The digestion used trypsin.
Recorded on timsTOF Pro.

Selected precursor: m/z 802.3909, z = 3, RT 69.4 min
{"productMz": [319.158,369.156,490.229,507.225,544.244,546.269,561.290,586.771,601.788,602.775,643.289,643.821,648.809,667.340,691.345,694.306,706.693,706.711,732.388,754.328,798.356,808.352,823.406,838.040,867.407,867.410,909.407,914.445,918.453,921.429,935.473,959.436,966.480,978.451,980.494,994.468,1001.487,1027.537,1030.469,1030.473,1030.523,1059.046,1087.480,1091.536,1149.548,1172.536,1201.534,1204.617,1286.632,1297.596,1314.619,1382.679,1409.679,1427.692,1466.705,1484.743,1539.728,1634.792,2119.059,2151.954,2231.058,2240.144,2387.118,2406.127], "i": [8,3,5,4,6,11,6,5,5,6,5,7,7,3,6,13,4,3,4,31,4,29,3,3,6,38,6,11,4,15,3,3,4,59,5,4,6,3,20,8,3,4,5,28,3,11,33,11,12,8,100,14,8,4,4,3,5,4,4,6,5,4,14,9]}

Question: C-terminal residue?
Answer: Lysine, symbol K.

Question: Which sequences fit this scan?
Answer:
1) M[Oxidation]HGINGQLYGNLLGLNM[Oxidation]EVGDK [99%]

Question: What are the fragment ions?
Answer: 319.16 y3 | 694.31 y6 | 808.35 y7 | 921.43 y8 | 978.45 y9 | 1091.54 y10 | 546.27 y10 2+ | 1204.62 y11 | 754.33 b7 | 867.41 b8 | 1030.47 b9 | 544.24 b10 2+ | 1201.53 b11 | 1314.62 b12 | 1427.69 b13 | 994.47 b18 2+ | 1027.54 y10-CH4SO | 1634.79 y15-NH3 | 369.16 b7-NH3 2+ | 966.48 b9-CH4SO | 507.23 b9-NH3 2+ | 1297.60 b12-NH3 | 648.81 b12-H2O 2+ | 1409.68 b13-H2O | 1466.71 b14-H2O | 1286.63 a12